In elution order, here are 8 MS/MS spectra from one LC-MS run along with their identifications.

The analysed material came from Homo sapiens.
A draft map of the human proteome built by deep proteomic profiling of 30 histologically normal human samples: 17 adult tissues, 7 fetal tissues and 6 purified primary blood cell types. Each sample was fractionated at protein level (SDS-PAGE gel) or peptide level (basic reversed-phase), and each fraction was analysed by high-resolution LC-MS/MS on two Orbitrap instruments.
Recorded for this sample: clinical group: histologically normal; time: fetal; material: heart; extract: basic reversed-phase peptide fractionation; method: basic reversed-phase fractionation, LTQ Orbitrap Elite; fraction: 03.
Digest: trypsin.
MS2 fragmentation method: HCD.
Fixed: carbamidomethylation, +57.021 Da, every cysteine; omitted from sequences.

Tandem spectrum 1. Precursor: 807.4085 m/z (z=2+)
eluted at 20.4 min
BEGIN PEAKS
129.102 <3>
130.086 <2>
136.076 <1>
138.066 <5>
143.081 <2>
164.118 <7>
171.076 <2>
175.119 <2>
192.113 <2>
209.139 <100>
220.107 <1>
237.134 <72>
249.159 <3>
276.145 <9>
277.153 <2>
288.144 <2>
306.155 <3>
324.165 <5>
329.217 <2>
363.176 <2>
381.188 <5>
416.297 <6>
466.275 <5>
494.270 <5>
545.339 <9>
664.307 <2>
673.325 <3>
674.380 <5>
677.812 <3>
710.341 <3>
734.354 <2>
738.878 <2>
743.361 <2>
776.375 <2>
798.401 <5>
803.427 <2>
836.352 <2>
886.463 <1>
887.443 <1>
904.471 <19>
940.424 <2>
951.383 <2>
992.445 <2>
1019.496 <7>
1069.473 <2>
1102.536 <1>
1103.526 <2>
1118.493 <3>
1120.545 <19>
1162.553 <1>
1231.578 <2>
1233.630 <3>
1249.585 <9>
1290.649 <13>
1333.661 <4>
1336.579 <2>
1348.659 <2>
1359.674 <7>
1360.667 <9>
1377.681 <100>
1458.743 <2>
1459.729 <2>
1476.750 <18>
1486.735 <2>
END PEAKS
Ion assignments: 416.297 [y3] | 545.339 [y4] | 674.380 [y5] | 803.427 [y6] | 904.471 [y7] | 1019.496 [y8] | 1120.545 [y9] | 1233.630 [y10] | 1290.649 [y11] | 1377.681 [y12] | 1476.750 [y13] | 738.878 [y13(2+)] | 237.134 [b2] | 324.165 [b3] | 381.188 [b4] | 494.270 [b5] | 710.341 [b7] | 1069.473 [b10] | 677.812 [b12(2+)] | 734.354 [b13(2+)] | 129.102 [y1-18] | 130.086 [y1-17] | 886.463 [y7-18] | 887.443 [y7-17] | 1102.536 [y9-18] | 1103.526 [y9-17] | 1359.674 [y12-18] | 1458.743 [y13-18] | 1459.729 [y13-17] | 306.155 [b3-18] | 363.176 [b4-18] | 209.139 [a2] | 466.275 [a5] | 798.401 [precursor-18(2+)] | 1360.667 [y12-18 M+1]
Leading candidate: HVSGITDTEEERIK [0.99]
Error: -2.0 ppm; Explained intensity: 85%; From protein: Myomesin-1 (MYOM1, P52179); Neutral mass: 1612.802 Da; Order not shown by the fragments: none

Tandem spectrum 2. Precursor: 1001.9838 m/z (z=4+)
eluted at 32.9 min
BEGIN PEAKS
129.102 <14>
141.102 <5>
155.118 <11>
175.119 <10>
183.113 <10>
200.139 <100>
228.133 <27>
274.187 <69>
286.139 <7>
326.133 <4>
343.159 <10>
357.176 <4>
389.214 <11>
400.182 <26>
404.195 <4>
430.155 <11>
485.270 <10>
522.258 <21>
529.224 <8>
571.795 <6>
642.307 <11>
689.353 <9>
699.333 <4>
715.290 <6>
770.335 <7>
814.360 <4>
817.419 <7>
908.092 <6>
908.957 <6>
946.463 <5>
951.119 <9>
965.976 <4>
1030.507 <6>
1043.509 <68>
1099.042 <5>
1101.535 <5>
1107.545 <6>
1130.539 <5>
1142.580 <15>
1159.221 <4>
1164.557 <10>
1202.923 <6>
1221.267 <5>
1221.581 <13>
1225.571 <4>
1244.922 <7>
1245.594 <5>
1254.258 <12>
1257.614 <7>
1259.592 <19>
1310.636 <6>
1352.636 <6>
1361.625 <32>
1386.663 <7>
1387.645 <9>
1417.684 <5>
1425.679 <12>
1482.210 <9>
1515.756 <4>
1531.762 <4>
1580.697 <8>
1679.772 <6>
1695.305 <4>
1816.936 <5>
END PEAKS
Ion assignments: 175.119 [y1] | 274.187 [y2] | 389.214 [y3] | 689.353 [y6] | 817.419 [y7] | 946.463 [y8] | 1043.509 [y9] | 522.258 [y9(2+)] | 1142.580 [y10] | 571.795 [y10(2+)] | 1257.614 [y11] | 1386.663 [y12] | 965.976 [y17(2+)] | 1361.625 [y24(2+)] | 908.092 [y24(3+)] | 1425.679 [y25(2+)] | 1482.210 [y26(2+)] | 1531.762 [y27(2+)] | 1164.557 [y31(3+)] | 1221.267 [y33(3+)] | 1259.592 [y34(3+)] | 228.133 [b2] | 343.159 [b3] | 400.182 [b4] | 1245.594 [b23(2+)] | 1352.636 [y24-18(2+)] | 326.133 [b3-17] | 200.139 [a2] | 286.139 [IDG internal] | 357.176 [QEV internal] | 430.155 [GDQE internal]
Leading candidate: NIDGIGDQEVIKPENGEHQDSTLKEDVPEQGKDDVR at M+1 [0.90]
Explained intensity: 70%; From protein: Putative E3 ubiquitin-protein ligase UBR7 (UBR7, Q8N806); Neutral mass: 4003.906 Da (M+1 peak); Order not shown by the fragments: N1-I2, G6-E9, P13-Q19, D20-L23, G31-D33

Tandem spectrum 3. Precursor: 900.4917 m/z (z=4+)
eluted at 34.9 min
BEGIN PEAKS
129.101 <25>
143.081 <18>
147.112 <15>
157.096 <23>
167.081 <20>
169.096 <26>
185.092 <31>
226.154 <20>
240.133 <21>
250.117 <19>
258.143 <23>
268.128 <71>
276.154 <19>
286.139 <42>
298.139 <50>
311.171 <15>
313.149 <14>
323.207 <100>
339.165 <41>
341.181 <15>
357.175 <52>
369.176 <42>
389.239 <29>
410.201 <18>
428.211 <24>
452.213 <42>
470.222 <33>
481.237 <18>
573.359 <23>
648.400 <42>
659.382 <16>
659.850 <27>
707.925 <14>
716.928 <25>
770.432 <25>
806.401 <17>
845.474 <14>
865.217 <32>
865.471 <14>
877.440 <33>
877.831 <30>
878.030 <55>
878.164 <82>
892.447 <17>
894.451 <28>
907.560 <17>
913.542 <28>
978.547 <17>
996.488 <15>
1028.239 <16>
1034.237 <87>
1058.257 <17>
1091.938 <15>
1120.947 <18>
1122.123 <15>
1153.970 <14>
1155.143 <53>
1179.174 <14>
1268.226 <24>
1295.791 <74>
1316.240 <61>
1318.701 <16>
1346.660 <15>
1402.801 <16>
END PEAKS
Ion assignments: 147.112 [y1] | 276.154 [y2] | 389.239 [y3] | 573.359 [y5] | 1295.791 [y12] | 648.400 [y12(2+)] | 716.928 [y13(2+)] | 878.030 [y16(2+)] | 913.542 [y17(2+)] | 1155.143 [y22(2+)] | 770.432 [y22(3+)] | 845.474 [y24(3+)] | 1316.240 [y25(2+)] | 877.831 [y25(3+)] | 1034.237 [y30(3+)] | 143.081 [b2] | 240.133 [b3] | 428.211 [b5] | 129.101 [y1-18] | 258.143 [y2-18] | 707.925 [y13-18(2+)] | 410.201 [b5-18] | 481.237 [b6-18] | 268.128 [PST-18 internal] | 286.139 [PST internal] | 298.139 [PAE internal] | 323.207 [PPK internal] | 341.181 [TAPA internal] | 357.175 [APST internal] | 369.176 [APAE internal] | 470.222 [PAEAT internal] | 878.164 [y25(3+) M+1]
Leading candidate: AAPSTAPAEATPPKPGEAEAPPKHPGVLKVEAILEK [0.90]
Error: -0.8 ppm; Explained intensity: 65%; From protein: BAG family molecular chaperone regulator 3 (BAG3, O95817); Neutral mass: 3597.938 Da; Order not shown by the fragments: S4-T5, P7-T11, P13-K14, P15-E19, P21-K23, P25-E31, A32-I33

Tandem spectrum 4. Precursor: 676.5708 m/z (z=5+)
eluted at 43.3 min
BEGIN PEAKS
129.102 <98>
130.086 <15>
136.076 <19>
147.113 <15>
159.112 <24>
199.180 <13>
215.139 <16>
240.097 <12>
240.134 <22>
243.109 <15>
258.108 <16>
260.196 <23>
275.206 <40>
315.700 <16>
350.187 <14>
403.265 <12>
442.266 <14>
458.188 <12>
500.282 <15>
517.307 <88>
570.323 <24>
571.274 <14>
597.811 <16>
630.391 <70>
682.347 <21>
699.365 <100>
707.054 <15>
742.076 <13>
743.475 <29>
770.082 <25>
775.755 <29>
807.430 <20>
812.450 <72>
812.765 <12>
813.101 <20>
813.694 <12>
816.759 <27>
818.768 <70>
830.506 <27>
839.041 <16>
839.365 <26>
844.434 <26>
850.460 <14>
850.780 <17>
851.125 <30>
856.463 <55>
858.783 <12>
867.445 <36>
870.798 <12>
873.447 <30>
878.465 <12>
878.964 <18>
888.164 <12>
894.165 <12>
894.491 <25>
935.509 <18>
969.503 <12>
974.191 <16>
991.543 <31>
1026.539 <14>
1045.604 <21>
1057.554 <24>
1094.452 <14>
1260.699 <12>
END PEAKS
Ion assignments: 147.113 [y1] | 275.206 [y2] | 403.265 [y3] | 517.307 [y4] | 630.391 [y5] | 315.700 [y5(2+)] | 743.475 [y6] | 830.506 [y7] | 1045.604 [y9] | 1260.699 [y11] | 742.076 [y19(3+)] | 775.755 [y20(3+)] | 818.768 [y21(3+)] | 856.463 [y22(3+)] | 894.165 [y23(3+)] | 442.266 [b4] | 570.323 [b5] | 699.365 [b6] | 350.187 [b6(2+)] | 812.450 [b7] | 878.465 [b15(2+)] | 991.543 [b17(2+)] | 707.054 [b18(3+)] | 816.759 [b21(3+)] | 129.102 [y1-18] | 130.086 [y1-17] | 500.282 [y4-17] | 682.347 [b6-17] | 240.097 [EQ-18 internal] | 243.109 [QN internal] | 258.108 [EQ internal] | 458.188 [AEQE internal] | 878.964 [b15(2+) M+1]
Leading candidate: KLAEQELIETSERVQ[Deamidated]LLHSQNTSLINQKK [0.98]
Error: +0.6 ppm; Explained intensity: 64%; Neutral mass: 3377.818 Da; Order not shown by the fragments: K1-E4, S11-Q15, S19-Q20

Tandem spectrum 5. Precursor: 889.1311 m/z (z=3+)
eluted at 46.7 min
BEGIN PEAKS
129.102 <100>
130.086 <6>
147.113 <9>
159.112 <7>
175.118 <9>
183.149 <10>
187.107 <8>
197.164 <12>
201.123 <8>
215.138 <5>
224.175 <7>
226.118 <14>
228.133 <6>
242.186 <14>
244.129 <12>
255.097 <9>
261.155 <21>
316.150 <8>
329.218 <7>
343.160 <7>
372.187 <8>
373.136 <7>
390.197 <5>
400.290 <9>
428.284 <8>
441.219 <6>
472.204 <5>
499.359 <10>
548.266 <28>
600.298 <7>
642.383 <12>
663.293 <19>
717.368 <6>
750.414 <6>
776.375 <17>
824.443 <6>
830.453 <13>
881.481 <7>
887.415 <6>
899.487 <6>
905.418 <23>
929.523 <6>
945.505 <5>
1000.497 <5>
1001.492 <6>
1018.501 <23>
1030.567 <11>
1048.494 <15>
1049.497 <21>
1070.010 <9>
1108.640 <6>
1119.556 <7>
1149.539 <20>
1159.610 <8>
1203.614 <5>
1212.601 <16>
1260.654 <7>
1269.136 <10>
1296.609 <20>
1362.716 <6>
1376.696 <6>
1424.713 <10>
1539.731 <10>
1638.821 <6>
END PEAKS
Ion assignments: 147.113 [y1] | 261.155 [y2] | 390.197 [y3] | 548.266 [y5] | 663.293 [y6] | 776.375 [y7] | 905.418 [y8] | 1018.501 [y9] | 1149.539 [y10] | 1296.609 [y11] | 1424.713 [y12] | 1539.731 [y13] | 1070.010 [y18(2+)] | 1119.556 [y19(2+)] | 1212.601 [y21(2+)] | 1269.136 [y22(2+)] | 242.186 [b2] | 329.218 [b3] | 428.284 [b4] | 642.383 [b6] | 899.487 [b8] | 824.443 [b14(2+)] | 945.505 [b16(2+)] | 129.102 [y1-18] | 130.086 [y1-17] | 244.129 [y2-17] | 372.187 [y3-18] | 887.415 [y8-18] | 1000.497 [y9-18] | 224.175 [b2-18] | 881.481 [b8-18] | 1108.640 [b10-18] | 750.414 [b13-17(2+)] | 400.290 [a4] | 159.112 [SV-28 internal] | 187.107 [SV internal] | 201.123 [LS internal] | 343.160 [VDQ internal] | 373.136 [DQE internal] | 472.204 [VDQE internal]
Leading candidate: KLSVVDQEKVDKFMIELDGTENK [0.99]
Error: +1.3 ppm; Explained intensity: 71%; From protein: Beta-enolase (ENO3, P13929); Neutral mass: 2664.371 Da; Order not shown by the fragments: Q7-E8, K9-V10, G19-T20

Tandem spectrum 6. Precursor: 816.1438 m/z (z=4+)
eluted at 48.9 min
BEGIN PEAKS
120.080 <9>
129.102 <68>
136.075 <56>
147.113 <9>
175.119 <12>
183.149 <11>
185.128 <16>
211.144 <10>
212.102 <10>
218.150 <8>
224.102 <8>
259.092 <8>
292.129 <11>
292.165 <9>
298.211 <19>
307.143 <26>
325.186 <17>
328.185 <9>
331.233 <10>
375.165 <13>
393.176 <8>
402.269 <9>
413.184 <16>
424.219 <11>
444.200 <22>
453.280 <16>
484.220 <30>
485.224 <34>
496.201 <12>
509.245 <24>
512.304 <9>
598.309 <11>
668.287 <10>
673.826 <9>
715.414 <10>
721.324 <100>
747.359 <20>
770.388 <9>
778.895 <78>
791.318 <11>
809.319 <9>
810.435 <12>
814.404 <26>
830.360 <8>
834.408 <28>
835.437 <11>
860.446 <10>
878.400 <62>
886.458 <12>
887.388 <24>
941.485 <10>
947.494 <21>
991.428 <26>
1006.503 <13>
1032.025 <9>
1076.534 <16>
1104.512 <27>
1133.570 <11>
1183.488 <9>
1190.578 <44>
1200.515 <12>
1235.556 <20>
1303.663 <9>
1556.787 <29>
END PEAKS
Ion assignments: 147.113 [y1] | 307.143 [y2] | 444.200 [y3] | 747.359 [y6] | 991.428 [y8] | 1104.512 [y9] | 673.826 [y11(2+)] | 1556.787 [y13] | 778.895 [y13(2+)] | 835.437 [y14(2+)] | 830.360 [b7] | 887.388 [b8] | 1200.515 [b11] | 129.102 [y1-18] | 770.388 [y13-17(2+)] | 941.485 [y16-17(2+)] | 375.165 [b3-17] | 1183.488 [b11-17] | 325.186 [PLN internal] | 393.176 [YQT internal] | 453.280 [PLNK internal] | 496.201 [PPDEG internal] | 120.080 [immonium F] | 136.075 [immonium Y]
Leading candidate: [Carbamyl]-GYKPPDEGPSEYQTIPLNKIEDFGVHCK [0.90]
Error: +0.4 ppm; Explained intensity: 42%; From protein: COP9 signalosome complex subunit 5 (COPS5, Q92905); Neutral mass: 3260.546 Da; Order not shown by the fragments: G1-E7, P9-E11, Y12-T14, P16-L17, N18-K19, E21-D22, F23-V25

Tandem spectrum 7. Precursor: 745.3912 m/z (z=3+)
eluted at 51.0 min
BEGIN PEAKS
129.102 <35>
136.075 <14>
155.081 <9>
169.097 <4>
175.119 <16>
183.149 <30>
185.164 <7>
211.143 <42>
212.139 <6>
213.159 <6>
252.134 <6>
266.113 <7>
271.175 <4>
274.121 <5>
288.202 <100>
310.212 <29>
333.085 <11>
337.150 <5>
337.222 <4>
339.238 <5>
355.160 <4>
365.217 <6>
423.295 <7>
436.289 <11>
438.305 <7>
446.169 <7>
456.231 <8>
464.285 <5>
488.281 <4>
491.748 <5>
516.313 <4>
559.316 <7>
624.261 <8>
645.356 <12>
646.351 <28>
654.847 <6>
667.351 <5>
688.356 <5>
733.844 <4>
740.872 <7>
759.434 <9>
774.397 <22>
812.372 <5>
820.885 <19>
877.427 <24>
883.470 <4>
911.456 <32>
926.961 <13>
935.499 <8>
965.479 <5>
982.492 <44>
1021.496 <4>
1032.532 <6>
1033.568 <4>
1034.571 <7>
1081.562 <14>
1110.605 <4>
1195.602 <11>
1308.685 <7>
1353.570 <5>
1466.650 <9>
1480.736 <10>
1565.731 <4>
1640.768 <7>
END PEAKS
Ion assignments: 175.119 [y1] | 288.202 [y2] | 516.313 [y4] | 645.356 [y5] | 774.397 [y6] | 911.456 [y7] | 456.231 [y7(2+)] | 982.492 [y8] | 491.748 [y8(2+)] | 1081.562 [y9] | 1195.602 [y10] | 1308.685 [y11] | 654.847 [y11(2+)] | 1480.736 [y13] | 740.872 [y13(2+)] | 1640.768 [y14] | 820.885 [y14(2+)] | 877.427 [y15(2+)] | 926.961 [y16(2+)] | 688.356 [y18(3+)] | 271.175 [y2-17] | 812.372 [y14-17(2+)] | 252.134 [b2-17] | 365.217 [b3-17] | 464.285 [b4-17] | 183.149 [PL-28 internal] | 185.164 [LV-28 internal] | 211.143 [PL internal] | 213.159 [LV internal] | 274.121 [LC internal] | 310.212 [PLV internal] | 333.085 [CGD internal] | 423.295 [PLVL internal] | 446.169 [LCGD internal]
Leading candidate: [Carbamyl]-KPLVLCGDLNVAHEEIDLR [0.99]
Error: -0.3 ppm; Explained intensity: 69%; From protein: DNA repair nuclease/redox regulator APEX1 (APEX1, P27695); Neutral mass: 2233.152 Da; Order not shown by the fragments: P2-L3, G7-D8, I16-D17

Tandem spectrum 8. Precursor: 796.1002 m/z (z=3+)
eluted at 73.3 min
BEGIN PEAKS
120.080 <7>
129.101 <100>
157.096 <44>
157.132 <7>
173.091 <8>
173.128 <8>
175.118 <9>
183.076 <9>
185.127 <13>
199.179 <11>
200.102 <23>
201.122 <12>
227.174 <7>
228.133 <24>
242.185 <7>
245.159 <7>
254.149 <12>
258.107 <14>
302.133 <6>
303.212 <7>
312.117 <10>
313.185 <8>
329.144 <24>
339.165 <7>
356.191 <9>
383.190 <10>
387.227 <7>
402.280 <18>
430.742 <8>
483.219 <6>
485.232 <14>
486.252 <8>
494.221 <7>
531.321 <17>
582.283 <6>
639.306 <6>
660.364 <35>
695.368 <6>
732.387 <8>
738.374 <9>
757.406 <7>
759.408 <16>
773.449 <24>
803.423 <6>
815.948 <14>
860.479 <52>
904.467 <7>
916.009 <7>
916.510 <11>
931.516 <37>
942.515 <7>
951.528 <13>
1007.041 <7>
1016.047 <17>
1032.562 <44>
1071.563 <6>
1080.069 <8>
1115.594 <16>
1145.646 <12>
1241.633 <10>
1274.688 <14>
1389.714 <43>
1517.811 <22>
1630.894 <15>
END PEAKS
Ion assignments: 303.212 [y2] | 402.280 [y3] | 531.321 [y4] | 660.364 [y5] | 773.449 [y6] | 387.227 [y6(2+)] | 860.479 [y7] | 430.742 [y7(2+)] | 931.516 [y8] | 1032.562 [y9] | 1145.646 [y10] | 1274.688 [y11] | 1389.714 [y12] | 1517.811 [y13] | 759.408 [y13(2+)] | 1630.894 [y14] | 815.948 [y14(2+)] | 916.009 [y16(2+)] | 951.528 [y17(2+)] | 1016.047 [y18(2+)] | 1080.069 [y19(2+)] | 1115.594 [y20(2+)] | 157.096 [b1] | 228.133 [b2] | 356.191 [b3] | 485.232 [b4] | 1241.633 [b11] | 942.515 [y17-18(2+)] | 1007.041 [y18-18(2+)] | 1071.563 [y19-17(2+)] | 339.165 [b3-17] | 639.306 [b6-18] | 738.374 [b7-18] | 129.101 [a1] | 173.091 [AT internal] | 173.128 [TV-28 internal] | 200.102 [AQ internal] | 201.122 [TV internal] | 242.185 [LK internal] | 258.107 [QE internal] | 302.133 [EAT internal] | 329.144 [AQE internal] | 486.252 [LKDE internal] | 916.510 [y16(2+) M+1]
Leading candidate: [Carbamyl]-IAQEATVLKDELTASLEEVRK [0.99]
Error: +1.5 ppm; Explained intensity: 83%; From protein: Catenin alpha-3 (CTNNA3, Q9UI47); Neutral mass: 2385.279 Da; Order not shown by the fragments: T6-V7, R20-K21